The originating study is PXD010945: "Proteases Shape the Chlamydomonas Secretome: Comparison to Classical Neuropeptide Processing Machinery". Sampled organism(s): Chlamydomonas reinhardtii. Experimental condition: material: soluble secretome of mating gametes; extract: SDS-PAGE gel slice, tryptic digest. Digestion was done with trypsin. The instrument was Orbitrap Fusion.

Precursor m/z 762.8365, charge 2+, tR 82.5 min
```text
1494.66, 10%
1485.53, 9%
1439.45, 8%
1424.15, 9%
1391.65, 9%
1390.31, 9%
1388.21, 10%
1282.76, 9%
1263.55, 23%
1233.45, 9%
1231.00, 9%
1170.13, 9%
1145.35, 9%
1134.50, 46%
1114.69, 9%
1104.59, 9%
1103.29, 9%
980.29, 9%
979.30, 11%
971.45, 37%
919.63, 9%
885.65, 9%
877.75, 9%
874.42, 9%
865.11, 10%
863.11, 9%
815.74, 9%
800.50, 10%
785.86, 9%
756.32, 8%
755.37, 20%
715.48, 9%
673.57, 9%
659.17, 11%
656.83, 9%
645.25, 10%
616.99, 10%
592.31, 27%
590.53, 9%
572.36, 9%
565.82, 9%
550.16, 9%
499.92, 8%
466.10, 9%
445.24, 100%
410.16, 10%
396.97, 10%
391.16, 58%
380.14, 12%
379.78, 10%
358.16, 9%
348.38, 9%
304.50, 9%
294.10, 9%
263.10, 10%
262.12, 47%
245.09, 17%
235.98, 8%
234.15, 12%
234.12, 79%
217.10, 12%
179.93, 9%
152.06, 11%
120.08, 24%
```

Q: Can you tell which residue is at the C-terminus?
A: K, that is, lysine.

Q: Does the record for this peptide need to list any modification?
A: No modification to report.

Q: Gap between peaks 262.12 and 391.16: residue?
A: The observed gap, 129.04, agrees with the residue mass of glutamate (E), 129.04.

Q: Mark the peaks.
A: 234.15 (y2+); 445.24 (y4+); 592.31 (y5+); 755.37 (y6+); 971.45 (y8+); 1134.50 (y9+); 1263.55 (y10+); 262.12 (b2+); 391.16 (b3+); 245.09 (b2-NH3+); 234.12 (a2+); 380.14 (internal-EYS); 120.08 (imm. F)

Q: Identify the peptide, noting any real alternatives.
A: NFEYSEYFPNSK
Estimated confidence: confident

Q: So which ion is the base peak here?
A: The annotation at m/z 445.24 is y4+, which stands for the last 4 residues (PNSK), charge 1+.

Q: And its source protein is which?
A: Tab2 protein (tab2, Q7X8Y6), residues 103 to 114.

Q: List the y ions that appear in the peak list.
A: y2, y4, y5, y6, y8, y9 and y10.

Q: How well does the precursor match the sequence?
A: The mass error is +1.0 ppm, as the calculated m/z is 762.8357.